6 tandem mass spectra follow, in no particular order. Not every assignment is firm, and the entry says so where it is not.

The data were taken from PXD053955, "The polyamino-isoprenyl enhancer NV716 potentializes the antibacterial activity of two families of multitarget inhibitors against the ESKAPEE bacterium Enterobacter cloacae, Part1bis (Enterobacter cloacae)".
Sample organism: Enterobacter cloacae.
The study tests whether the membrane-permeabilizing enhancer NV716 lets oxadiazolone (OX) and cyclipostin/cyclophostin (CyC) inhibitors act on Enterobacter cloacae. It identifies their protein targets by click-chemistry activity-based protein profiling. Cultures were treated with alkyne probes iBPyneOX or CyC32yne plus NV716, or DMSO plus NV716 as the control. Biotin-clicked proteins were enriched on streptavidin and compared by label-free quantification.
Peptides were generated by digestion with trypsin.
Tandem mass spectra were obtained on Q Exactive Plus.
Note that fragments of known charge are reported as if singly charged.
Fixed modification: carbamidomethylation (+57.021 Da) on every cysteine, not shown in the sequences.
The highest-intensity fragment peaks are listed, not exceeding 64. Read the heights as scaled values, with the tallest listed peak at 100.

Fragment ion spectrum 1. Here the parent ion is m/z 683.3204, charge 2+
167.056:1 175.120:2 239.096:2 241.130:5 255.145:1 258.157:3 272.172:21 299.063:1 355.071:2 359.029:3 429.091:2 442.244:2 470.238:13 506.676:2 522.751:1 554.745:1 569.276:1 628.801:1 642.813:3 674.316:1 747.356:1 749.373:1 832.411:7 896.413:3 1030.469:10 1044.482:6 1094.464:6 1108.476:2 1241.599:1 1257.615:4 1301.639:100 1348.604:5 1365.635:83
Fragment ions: 175.120 -> y1 | 272.172 -> y2 | 749.373 -> y6 | 896.413 -> y7 | 1108.476 -> y9 | 554.745 -> y9²⁺ | 258.157 -> b2 | 470.238 -> b4 | 1094.464 -> b9 | 255.145 -> y2-NH3 | 832.411 -> y7-CH4SO | 522.751 -> y9-CH4SO²⁺ | 241.130 -> b2-NH3 | 1030.469 -> b9-CH4SO | 442.244 -> a4 | 674.316 -> precursor-H2O²⁺ | 1365.635 -> precursor
Call: TRPDM(+15.99)PNHEPR
Assignment confidence: 99%
Theoretical neutral mass: 1364.6255 Da | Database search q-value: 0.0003 | Measured neutral mass: 1364.626 Da

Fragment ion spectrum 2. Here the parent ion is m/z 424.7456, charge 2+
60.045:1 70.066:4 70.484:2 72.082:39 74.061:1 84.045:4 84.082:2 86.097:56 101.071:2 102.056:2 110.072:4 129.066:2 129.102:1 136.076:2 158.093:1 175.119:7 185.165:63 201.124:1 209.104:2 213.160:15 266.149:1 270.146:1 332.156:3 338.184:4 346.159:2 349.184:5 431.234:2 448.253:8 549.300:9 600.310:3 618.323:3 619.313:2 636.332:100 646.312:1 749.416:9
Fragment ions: 175.119 -> y1 | 349.184 -> y3 | 448.253 -> y4 | 549.300 -> y5 | 636.332 -> y6 | 749.416 -> y7 | 213.160 -> b2 | 158.093 -> y1-NH3 | 332.156 -> y3-NH3 | 266.149 -> y5-H2O²⁺ | 618.323 -> y6-H2O | 185.165 -> a2 | 201.124 -> int. IS | 60.045 -> immonium S | 72.082 -> immonium V | 74.061 -> immonium T | 86.097 -> immonium L/I
Call: VISTVSSR
Assignment confidence: 98%
Theoretical neutral mass: 847.4763 Da | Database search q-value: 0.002 | Protein: Propionate kinase (tdcD, A0A7H8UDL1) | Protein positions: 364-371 | Measured neutral mass: 847.477 Da

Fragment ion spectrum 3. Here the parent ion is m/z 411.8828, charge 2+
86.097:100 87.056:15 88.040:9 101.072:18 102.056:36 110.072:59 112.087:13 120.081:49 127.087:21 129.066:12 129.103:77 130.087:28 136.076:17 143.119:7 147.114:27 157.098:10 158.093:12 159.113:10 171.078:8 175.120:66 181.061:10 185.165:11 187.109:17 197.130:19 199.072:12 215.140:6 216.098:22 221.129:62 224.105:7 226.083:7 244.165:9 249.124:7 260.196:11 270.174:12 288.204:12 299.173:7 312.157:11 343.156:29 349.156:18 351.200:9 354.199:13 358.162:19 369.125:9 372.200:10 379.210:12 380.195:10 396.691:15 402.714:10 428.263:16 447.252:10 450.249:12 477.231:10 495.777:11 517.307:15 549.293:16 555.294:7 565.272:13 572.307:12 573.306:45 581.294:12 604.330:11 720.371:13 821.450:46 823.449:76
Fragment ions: none made
Call: no peptide assigned
Measured neutral mass: 821.751 Da

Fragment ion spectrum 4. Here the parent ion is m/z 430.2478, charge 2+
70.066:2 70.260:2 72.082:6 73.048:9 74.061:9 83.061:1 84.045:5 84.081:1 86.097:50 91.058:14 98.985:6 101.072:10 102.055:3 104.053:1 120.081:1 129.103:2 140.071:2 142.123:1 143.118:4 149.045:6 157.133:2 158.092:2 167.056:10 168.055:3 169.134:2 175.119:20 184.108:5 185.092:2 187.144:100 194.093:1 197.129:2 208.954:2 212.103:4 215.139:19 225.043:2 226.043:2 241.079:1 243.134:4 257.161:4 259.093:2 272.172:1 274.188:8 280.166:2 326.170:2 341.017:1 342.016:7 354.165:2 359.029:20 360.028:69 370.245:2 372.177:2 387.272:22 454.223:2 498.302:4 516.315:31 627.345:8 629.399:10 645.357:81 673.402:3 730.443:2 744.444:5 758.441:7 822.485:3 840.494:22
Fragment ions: 175.119 -> y1 | 274.188 -> y2 | 387.272 -> y3 | 516.315 -> y4 | 645.357 -> y5 | 758.441 -> y6 | 215.139 -> b2 | 158.092 -> y1-NH3 | 257.161 -> y2-NH3 | 370.245 -> y3-NH3 | 498.302 -> y4-H2O | 627.345 -> y5-H2O | 197.129 -> b2-H2O | 326.170 -> b3-H2O | 74.061 -> a1 | 187.144 -> a2 | 243.134 -> int. LE | 259.093 -> int. EE | 354.165 -> int. LEE-H2O | 372.177 -> int. LEE | 72.082 -> immonium V | 84.045 -> immonium E-H2O | 86.097 -> immonium L/I | 102.055 -> immonium E
Call: TLEEIVR
Assignment confidence: 75%
Also possible: TIEELVR - 10%; TLEELVR - 10%
The sequence fits with Ile and with Leu.
Measured neutral mass: 858.481 Da

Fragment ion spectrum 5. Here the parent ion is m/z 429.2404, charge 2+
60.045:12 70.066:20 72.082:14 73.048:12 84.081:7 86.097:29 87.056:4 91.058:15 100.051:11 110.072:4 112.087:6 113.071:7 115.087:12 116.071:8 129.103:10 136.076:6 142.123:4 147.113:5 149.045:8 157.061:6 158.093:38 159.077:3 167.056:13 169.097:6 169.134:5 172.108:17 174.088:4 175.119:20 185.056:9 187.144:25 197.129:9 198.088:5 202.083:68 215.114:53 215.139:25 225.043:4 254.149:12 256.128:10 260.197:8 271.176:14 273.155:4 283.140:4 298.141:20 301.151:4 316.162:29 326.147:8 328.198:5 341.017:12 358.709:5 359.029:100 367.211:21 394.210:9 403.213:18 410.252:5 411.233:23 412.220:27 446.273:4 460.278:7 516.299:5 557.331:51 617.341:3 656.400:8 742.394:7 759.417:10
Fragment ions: 147.113 -> y1 | 260.197 -> y2 | 460.278 -> y4 | 557.331 -> y5 | 656.400 -> y6 | 202.083 -> b2 | 301.151 -> b3 | 129.103 -> y1-H2O | 185.056 -> b2-NH3 | 283.140 -> b3-H2O | 60.045 -> a1 | 174.088 -> a2 | 273.155 -> a3 | 298.141 -> int. PAE | 70.066 -> immonium P | 72.082 -> immonium V | 84.081 -> immonium K-NH3 | 86.097 -> immonium L/I | 87.056 -> immonium N
Call: SNVPAELK
Assignment confidence: 75%
Measured neutral mass: 856.466 Da

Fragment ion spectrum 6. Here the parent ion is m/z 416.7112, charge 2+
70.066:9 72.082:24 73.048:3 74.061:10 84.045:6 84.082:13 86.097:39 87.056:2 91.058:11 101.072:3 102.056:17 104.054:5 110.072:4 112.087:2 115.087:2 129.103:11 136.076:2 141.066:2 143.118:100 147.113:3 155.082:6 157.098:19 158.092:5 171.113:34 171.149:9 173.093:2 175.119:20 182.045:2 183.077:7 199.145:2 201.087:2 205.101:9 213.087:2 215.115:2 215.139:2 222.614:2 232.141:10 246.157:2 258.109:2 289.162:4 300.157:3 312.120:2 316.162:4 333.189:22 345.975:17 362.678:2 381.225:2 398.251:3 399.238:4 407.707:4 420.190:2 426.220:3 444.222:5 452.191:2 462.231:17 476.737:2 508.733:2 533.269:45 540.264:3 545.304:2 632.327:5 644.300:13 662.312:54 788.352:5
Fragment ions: 175.119 -> y1 | 232.141 -> y2 | 333.189 -> y3 | 462.231 -> y4 | 533.269 -> y5 | 662.312 -> y6 | 171.113 -> b2 | 300.157 -> b3 | 158.092 -> y1-NH3 | 215.115 -> y2-NH3 | 316.162 -> y3-NH3 | 444.222 -> y4-H2O | 222.614 -> y4-H2O²⁺ | 644.300 -> y6-H2O | 143.118 -> a2 | 407.707 -> precursor-H2O²⁺ | 173.093 -> int. EA-CO | 183.077 -> int. EA-H2O | 201.087 -> int. EA | 74.061 -> immonium T | 84.045 -> immonium E-H2O | 86.097 -> immonium L/I | 102.056 -> immonium E | 112.087 -> immonium R-NH3
Call: GLEAETGR
Assignment confidence: 98%
Theoretical neutral mass: 831.4086 Da | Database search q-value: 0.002 | Protein: Glycerol-3-phosphate dehydrogenase [NAD(P)+] (gpsA, A0A330GF73) | Protein positions: 111-118 | Measured neutral mass: 831.408 Da